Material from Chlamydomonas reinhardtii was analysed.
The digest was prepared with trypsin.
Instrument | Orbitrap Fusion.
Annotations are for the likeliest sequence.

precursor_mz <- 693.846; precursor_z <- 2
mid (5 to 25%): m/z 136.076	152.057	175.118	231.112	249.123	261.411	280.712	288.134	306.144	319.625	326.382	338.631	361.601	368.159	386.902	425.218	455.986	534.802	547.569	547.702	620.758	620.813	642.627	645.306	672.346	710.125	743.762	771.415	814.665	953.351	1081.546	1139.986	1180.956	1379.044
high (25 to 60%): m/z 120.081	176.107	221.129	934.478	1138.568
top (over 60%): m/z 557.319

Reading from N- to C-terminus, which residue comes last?
Arginine, written R.

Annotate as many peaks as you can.
immonium F = 120.081; immonium Y = 136.076; y1 = 175.118; a2 = 221.129; b2-H2O = 231.112; b2 = 249.123; b3-H2O = 288.134; b3 = 306.144; int(GFY) = 368.159; y4 = 557.319; y5 = 672.346; y6 = 771.415; y7 = 934.478; y8 = 1081.546; y9 = 1138.568

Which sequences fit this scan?
FTGFYVDPWVR
Certainty: 0.99
Other contenders: none in contention